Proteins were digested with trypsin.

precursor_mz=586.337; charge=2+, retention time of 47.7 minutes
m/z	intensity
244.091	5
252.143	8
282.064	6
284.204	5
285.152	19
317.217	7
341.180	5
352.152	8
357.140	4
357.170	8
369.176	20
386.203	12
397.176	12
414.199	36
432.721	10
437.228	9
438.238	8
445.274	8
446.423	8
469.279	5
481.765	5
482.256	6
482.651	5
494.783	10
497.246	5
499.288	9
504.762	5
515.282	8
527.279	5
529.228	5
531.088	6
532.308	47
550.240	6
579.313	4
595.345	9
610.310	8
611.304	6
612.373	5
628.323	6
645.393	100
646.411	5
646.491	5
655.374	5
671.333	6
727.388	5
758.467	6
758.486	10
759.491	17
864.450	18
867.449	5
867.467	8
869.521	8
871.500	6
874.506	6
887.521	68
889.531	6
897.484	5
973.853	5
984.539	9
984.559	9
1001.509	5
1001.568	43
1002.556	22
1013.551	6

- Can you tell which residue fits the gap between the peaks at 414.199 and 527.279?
  Difference 113.080, in line with leucine or isoleucine (L/I) (residue mass 113.084).

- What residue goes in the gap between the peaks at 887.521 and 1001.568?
  For a gap of 114.047, the match is asparagine (N), with residue mass 114.043.

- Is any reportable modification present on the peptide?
  Yes, it bears carbamidomethylation on the N-terminus.

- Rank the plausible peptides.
  [Carbamidomethyl]-INEILSNALK 0.85

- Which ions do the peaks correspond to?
  445.274 → y4
532.308 → y5
645.393 → y6
758.486 → y7
887.521 → y8
1001.568 → y9
285.152 → b2
414.199 → b3
527.279 → b4
727.388 → b6
515.282 → y5-NH3
869.521 → y8-H2O
984.539 → y9-NH3
397.176 → b3-NH3
386.203 → a3
499.288 → a4
244.091 → int. NE

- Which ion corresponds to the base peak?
  m/z 645.393 represents y6, namely the last 6 residues (LSNALK), charge 1+.